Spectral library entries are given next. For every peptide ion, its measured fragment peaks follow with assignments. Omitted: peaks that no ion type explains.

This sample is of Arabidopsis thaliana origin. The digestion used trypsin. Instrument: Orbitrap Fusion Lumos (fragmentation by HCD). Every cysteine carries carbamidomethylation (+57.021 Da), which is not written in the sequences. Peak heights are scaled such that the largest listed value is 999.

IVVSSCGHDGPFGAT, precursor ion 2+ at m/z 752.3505
173.0927 63 y2-H2O
185.1651 999 a2
191.1019 51 y2
213.1601 896 b2
230.1145 104 y3-H2O
312.2292 84 b3
801.3430 98 y8
858.3690 82 y9
1012.4633 71 b10
1018.4211 92 y10
1105.4404 89 y11
1192.4729 247 y12
1291.5398 239 y13
ID confidence: 99%

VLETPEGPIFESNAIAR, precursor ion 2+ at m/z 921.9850
155.0818 39 internal-GP
171.1132 24 internal-TP-CO
175.1192 86 y1
183.1495 46 internal-PI-CO
185.1651 456 a2
199.1080 141 internal-TP
203.1028 34 internal-ET-CO
211.1445 25 internal-PI
213.0874 119 internal-ET-H2O
213.1601 452 b2
227.1031 159 internal-PE
231.0980 75 internal-ET
243.1345 82 internal-LE
246.1564 66 y2
266.1144 32 internal-PEG-H2O
268.1663 28 internal-GPI
284.1249 152 internal-PEG
310.1408 42 internal-ETP-H2O
326.1719 50 internal-LET-H2O
328.1511 35 internal-ETP
342.2033 179 b3
344.1827 77 internal-LET
359.2409 38 y3
425.2403 26 b4-H2O
430.2786 38 y4
443.2516 88 b4
494.2633 54 internal-PEGPI
544.3187 40 y5
559.3041 50 y10++
587.8163 38 y11++
613.3376 28 y6-H2O
631.3540 225 y6
641.3321 36 internal-PEGPIF
691.8599 30 y13-H2O++
692.3612 38 y13-H2O++ M+1
700.8649 325 y13++
742.3797 46 y7-H2O
751.3879 86 y14++
751.8901 87 y14++ M+1
760.3967 255 y7
907.4658 418 y8
1020.5504 72 y9
1117.6021 417 y10
1157.6033 24 y11-NH3
1174.6224 580 y11
1285.6580 34 y12-H2O
1303.6655 178 y12
1382.7062 29 y13-H2O
1383.7006 57 y13-NH3
1400.7166 999 y13
1501.7637 91 y14
1502.7665 106 y14 M+1
1612.7935 25 y15-H2O
1630.8060 72 y15
ID confidence: 99%

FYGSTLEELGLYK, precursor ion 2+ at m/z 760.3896
129.1022 84 y1-H2O
130.0862 26 y1-NH3
136.0756 677 Y immonium
147.1128 73 y1
215.1388 31 internal-TL
221.0921 48 internal-YG
243.1345 26 internal-LE
283.1446 999 a2
310.1766 157 y2
311.1393 221 b2
368.1608 104 b3
372.1772 34 internal-LEE
413.2406 25 internal-ELGL
423.2612 51 y3
429.1988 63 internal-EELG
480.2826 201 y4
593.3674 137 y5
605.3278 43 y11++
722.4094 117 y6
833.4423 35 y7-H2O
851.4526 219 y7
964.5359 166 y8
1065.5826 145 y9
1152.6150 105 y10
1191.6256 58 y11-H2O
1209.6361 619 y11
1372.6987 59 y12
ID confidence: 99%

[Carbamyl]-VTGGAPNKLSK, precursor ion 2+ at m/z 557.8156
115.0868 893 a1
129.1025 463 y1-H2O
130.0865 172 y1-NH3
143.0818 999 b1
147.1131 481 y1
234.1452 187 y2
244.1309 173 b2
358.1710 280 b4
436.2554 370 y9++
486.7780 931 y10++
549.3059 164 precursor-NH3++
686.4224 747 y6
814.4810 323 y8
871.5022 689 y9
972.5403 874 y10
ID confidence: 85%

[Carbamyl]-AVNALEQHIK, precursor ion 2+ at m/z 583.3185
110.0715 186 H immonium
115.0505 279 b1
129.1026 309 y1-H2O
130.0866 142 y1-NH3
147.1131 330 y1
157.1339 429 internal-AL-CO
158.0928 127 internal-NA-CO
185.1290 389 internal-AL
186.0880 166 internal-NA
186.1243 203 a2
214.1193 678 b2
260.1976 156 y2
285.1566 287 internal-VNA
328.1627 435 b3
397.2577 277 y3
399.1998 404 b4
476.7666 361 y8++
517.7859 117 y9-NH3++
525.3169 218 y4
526.3024 248 y9++
654.3597 629 y5
767.4435 782 y6
838.4809 696 y7
935.4968 260 y8-NH3
952.5237 999 y8
ID confidence: 90%